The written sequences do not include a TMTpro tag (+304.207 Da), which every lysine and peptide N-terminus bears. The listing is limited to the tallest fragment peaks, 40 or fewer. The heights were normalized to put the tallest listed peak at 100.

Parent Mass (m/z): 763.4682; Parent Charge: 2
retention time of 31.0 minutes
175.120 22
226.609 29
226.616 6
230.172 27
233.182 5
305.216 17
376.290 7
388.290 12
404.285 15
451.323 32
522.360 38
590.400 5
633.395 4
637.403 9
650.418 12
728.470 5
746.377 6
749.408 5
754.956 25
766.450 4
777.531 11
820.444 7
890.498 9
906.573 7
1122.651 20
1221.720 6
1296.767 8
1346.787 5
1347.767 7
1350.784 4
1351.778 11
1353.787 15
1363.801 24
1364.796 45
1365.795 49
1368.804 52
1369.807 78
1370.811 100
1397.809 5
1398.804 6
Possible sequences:
#1 VSEEAVKR (99%)
Molecular formula: C54[13C]14H118N14[15N]4O20 | Theoretical neutral mass: 1524.9121 Da | Bonds covered: 5 of 7 | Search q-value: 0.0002 | Source protein: Protein phosphatase 1B (Ppm1b, P36993) | Residues: 301-308 | Precursor neutral mass: 1524.922 Da
Fragment assignments: 175.120 = y1, 305.216 = whole tag, 376.290 = a1, 404.285 = b1, 590.400 = y2-NH3, 749.408 = b4, 754.956 = prec-NH3++, 777.531 = y4, 820.444 = b5, 906.573 = y5, 1122.651 = y7

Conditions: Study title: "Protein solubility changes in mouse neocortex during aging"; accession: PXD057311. Source species: Mus musculus. The study examines how protein solubility changes in mouse neocortex during aging, profiling the insoluble proteome (insolubilome) as a readout of proteostasis. Neocortex tissue fractions from mice of different ages were labelled with 18-plex TMT, pooled and fractionated, so every run contains all conditions. Experimental condition: run type: fraction series; material: neocortex; fraction: basic pH fraction 64. Enzyme: trypsin. Fragmentation was carried out by HCD, with Orbitrap Exploris 480 as the instrument.